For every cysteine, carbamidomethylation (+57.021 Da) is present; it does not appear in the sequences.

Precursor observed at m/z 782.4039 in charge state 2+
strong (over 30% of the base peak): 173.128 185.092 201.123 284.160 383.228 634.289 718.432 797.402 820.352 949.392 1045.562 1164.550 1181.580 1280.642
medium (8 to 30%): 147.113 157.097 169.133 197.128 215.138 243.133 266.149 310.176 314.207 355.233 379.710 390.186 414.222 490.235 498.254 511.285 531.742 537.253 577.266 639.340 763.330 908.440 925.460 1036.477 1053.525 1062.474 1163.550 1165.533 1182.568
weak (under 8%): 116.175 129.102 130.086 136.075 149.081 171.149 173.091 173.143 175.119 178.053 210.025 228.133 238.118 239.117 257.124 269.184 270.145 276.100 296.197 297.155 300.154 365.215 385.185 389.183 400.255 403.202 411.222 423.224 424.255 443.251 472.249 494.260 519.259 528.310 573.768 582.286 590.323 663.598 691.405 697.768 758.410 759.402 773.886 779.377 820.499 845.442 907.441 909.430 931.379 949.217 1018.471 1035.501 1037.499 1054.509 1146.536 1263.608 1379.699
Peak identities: y1 = 147.11, y2 = 310.18, y3 = 411.22, y4 = 498.25, y7 = 797.40, y8 = 925.46, y9 = 1053.53, y10 = 1181.58, y11 = 1280.64, y12 = 1379.70, b2 = 185.09, b3 = 284.16, b4 = 383.23, b5 = 511.29, b6 = 639.34, y1-H2O = 129.10, y1-NH3 = 130.09, y8-H2O = 907.44, y8-NH3 = 908.44, y9-H2O = 1035.50, y10-NH3 = 1164.55, y11-NH3 = 1263.61, b3-H2O = 266.15, b4-H2O = 365.22, b5-NH3 = 494.26, a2 = 157.10, a4 = 355.23, precursor-NH3(2+) = 773.89, int(PV-CO) = 169.13, int(PV) = 197.13, int(VQ) = 228.13, int(QQ) = 257.12, int(PVV) = 296.20, int(PTT) = 300.15, int(QQQ) = 385.19, int(PVVQ) = 424.26, immonium Y = 136.08
Interpretation: SPVVQQQPTTSTYK (confidence 0.99)
Chemical formula: C68H110N18O24 | Cleavages seen: 10 of 13 | Protein match: HP domain-containing protein (vilD, Q54S11) | Order not fixed by the main ion series: S1-P2, P8-T10

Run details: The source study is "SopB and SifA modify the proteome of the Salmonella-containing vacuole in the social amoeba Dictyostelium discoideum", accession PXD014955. Organisms in this study: Dictyostelium discoideum and Salmonella enterica subsp. enterica serovar Typhimurium str. 14028S. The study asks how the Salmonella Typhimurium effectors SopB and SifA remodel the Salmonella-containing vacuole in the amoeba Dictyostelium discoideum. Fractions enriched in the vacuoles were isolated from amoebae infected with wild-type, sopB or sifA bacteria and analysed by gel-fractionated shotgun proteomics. Vacuole-enriched fractions run on NuPAGE 4-12% gel, each lane cut into 10 slices, reduced, alkylated, in-gel trypsin digestion, C18 desalting; nano-LC (EASY-nLC 1000, 15 cm C18, 30 min gradient) on Q Exactive Plus, DDA top-10 HCD. Conditions of this sample: fraction: gel slice 2. For digestion, trypsin was used. Fragmentation method: HCD.